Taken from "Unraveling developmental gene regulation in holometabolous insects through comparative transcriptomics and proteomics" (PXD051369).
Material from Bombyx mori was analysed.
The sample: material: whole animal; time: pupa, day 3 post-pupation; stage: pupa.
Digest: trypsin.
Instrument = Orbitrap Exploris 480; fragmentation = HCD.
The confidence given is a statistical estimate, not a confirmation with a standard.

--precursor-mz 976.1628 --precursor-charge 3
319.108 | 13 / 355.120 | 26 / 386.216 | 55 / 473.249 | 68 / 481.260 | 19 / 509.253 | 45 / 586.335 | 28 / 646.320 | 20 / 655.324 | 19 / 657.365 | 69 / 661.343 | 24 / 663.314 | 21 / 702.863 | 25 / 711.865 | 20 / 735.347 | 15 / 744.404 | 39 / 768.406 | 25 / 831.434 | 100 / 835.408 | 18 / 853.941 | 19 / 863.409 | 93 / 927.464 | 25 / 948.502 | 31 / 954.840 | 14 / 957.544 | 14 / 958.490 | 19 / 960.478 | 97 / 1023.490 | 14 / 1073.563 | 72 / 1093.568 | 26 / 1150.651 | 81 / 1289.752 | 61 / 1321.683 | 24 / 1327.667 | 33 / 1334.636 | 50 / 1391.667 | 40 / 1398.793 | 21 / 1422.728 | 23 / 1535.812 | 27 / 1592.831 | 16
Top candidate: LPN(+0.98)GQTRPLDIDTLGNM(+15.99)LESSALSPNR (confidence 85%)
PTMs: deamidation on N3 and oxidation on M17
Mass error: +5.6 ppm
Matched intensity: 65%
Cleavages seen: 15 of 26
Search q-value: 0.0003
Order not fixed by the main ion series: L1-R7, P8-D10, I11-D12, P25-R27
Peak assignments: {"319.108": "internal GNM(+15.99)", "386.216": "y3", "473.249": "y4", "481.260": "b9-NH3^2", "586.335": "y5", "657.365": "y6", "661.343": "b12^2", "702.863": "b13-H2O^2", "711.865": "b13^2", "744.404": "y7", "768.406": "b7", "831.434": "y8", "853.941": "b16^2", "927.464": "b17^2", "960.478": "y9", "1073.563": "y10", "1093.568": "b10", "1321.683": "b12", "1327.667": "y13-CH4SO", "1334.636": "y12", "1391.667": "y13", "1422.728": "b13", "1535.812": "b14", "1592.831": "b15"}